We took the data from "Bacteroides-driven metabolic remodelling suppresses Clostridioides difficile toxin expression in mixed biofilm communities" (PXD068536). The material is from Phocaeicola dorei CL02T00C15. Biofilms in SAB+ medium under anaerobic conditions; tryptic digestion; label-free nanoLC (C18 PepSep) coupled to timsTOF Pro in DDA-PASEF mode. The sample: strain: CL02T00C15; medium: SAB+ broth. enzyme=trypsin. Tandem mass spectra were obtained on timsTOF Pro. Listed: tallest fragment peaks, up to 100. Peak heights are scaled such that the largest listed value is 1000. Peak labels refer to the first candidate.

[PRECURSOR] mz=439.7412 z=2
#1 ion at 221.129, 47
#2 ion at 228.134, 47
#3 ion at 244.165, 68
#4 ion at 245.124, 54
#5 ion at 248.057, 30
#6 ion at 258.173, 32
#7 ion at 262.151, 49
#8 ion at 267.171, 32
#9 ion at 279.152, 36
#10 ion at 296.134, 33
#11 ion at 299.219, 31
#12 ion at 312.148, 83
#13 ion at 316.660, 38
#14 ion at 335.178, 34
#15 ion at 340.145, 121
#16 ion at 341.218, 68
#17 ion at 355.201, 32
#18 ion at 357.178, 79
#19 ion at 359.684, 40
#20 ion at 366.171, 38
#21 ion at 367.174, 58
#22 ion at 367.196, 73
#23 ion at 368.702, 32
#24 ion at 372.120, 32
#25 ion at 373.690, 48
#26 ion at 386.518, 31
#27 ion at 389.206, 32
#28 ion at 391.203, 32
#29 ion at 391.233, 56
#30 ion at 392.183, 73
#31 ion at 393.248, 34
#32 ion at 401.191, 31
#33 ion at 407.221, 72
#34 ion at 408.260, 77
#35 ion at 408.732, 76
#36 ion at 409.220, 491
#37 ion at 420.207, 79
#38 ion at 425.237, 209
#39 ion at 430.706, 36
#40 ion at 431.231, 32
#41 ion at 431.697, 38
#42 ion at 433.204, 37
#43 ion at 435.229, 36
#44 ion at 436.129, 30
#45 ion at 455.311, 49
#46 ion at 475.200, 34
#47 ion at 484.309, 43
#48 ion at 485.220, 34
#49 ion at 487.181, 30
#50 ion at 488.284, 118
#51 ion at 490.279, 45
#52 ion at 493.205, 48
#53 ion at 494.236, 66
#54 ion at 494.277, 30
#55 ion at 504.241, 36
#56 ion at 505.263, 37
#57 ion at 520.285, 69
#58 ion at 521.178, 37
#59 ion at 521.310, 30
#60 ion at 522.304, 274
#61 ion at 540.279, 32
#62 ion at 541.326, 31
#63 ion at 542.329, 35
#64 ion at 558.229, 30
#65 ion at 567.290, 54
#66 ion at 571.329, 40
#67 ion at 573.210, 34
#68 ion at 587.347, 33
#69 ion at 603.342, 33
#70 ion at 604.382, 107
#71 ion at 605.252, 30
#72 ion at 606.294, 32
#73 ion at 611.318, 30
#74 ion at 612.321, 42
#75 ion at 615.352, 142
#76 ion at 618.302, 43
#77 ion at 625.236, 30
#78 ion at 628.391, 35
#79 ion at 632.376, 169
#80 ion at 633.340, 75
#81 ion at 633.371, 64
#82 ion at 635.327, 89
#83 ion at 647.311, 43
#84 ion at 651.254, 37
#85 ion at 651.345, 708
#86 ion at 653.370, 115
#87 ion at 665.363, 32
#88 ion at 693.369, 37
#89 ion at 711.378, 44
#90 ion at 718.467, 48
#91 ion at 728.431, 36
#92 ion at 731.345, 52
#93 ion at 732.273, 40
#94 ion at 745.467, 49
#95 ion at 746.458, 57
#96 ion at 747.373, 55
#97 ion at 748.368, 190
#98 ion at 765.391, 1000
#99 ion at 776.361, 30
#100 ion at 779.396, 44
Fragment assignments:
- y2, 262.151
- y3, 409.220
- y4, 522.304
- y5, 651.345
- y6, 765.391
- b2, 228.134
- b3, 357.178
- y2-17, 245.124
- y5-18, 633.340
- y6-18, 747.373
- y6-17, 748.368
- prec-17^2, 431.231
Candidates, best first: {"INELFSR": 0.99}
Modified residues: none
Molecular formula: C39H63N11O12
Mass error: +2.4 ppm
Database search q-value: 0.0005
From protein: L-asparaginase 2 (ansB, A0A5C6LLM2)
Residues: 97-103
Organism: Phocaeicola dorei
Neutral mass: 877.468 Da
Order not fixed by the main ion series: S6-R7